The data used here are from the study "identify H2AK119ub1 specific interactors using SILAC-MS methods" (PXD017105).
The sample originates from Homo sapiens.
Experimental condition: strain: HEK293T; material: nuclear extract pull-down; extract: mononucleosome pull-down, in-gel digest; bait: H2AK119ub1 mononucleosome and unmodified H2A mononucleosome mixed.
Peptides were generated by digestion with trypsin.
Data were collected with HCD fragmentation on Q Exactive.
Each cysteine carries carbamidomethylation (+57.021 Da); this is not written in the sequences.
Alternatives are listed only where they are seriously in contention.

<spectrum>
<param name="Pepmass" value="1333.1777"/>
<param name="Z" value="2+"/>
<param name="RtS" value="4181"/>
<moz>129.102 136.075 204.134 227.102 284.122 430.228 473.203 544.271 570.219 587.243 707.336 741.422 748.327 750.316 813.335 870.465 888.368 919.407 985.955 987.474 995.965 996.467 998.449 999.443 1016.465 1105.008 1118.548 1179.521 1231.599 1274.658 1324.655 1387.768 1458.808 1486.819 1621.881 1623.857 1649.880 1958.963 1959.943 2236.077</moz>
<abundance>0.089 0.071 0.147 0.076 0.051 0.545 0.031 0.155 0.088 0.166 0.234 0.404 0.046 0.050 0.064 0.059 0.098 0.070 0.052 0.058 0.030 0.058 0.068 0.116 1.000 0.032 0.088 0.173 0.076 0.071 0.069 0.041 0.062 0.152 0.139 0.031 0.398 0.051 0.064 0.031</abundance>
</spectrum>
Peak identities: 129.102 y1-H2O, 136.075 imm. Y, 204.134 y2, 227.102 internal PE, 284.122 internal PEG, 430.228 y4, 473.203 internal YPPD, 544.271 y5, 587.243 internal PPDYN, 707.336 y6, 741.422 b7, 870.465 b8, 919.407 y8, 998.449 y9-H2O, 999.443 y9-NH3, 1016.465 y9, 1179.521 y10, 1231.599 b21^2, 1274.658 b11, 1324.655 parent-NH3^2, 1387.768 b12, 1486.819 b13, 1621.881 a14, 1649.880 b14
What it could be:
  RLGSLVDEFKELVYPPDYNPEGK 0.99
PTMs: none
Error: -1.0 ppm
Intensity explained: 83%
Bonds covered: 11 of 22
Protein match: X-ray repair cross-complementing protein 6 (XRCC6, P12956)
Protein positions: 517-539
Taxon: Homo sapiens
Precursor neutral mass: 2664.341 Da